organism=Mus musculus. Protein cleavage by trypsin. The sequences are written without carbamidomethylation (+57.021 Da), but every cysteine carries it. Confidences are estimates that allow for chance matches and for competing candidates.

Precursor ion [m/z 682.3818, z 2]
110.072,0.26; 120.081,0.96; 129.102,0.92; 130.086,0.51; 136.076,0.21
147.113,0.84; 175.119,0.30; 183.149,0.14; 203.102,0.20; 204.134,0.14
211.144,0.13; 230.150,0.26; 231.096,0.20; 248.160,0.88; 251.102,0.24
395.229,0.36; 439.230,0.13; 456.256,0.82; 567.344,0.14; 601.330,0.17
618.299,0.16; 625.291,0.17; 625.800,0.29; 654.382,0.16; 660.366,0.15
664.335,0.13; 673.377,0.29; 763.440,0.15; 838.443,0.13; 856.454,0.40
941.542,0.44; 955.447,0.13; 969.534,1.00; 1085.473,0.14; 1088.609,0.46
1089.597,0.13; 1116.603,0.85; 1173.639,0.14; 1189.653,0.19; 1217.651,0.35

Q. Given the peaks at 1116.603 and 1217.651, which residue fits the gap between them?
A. That is a gap of 101.048, so it matches threonine (T) (residue mass 101.048).

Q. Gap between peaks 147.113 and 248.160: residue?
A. Spacing 101.047 -> threonine (T), residue mass 101.048.

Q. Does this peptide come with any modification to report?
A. No, none.

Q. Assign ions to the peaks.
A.
b9 969.534
immonium F 120.081
y1-H2O 129.102
y2 248.160
b10 1116.603
y1 147.113
y1-NH3 130.086
a10 1088.609
a9 941.542
b8 856.454
y3 395.229
b11 1217.651
parent-H2O++ 673.377
y2-H2O 230.150
b2 231.096
a2 203.102
a11 1189.653
b5 601.330
y7 763.440
b8-H2O 838.443

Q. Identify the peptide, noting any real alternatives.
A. TETIRPASIFTK
Chance of being right: 99%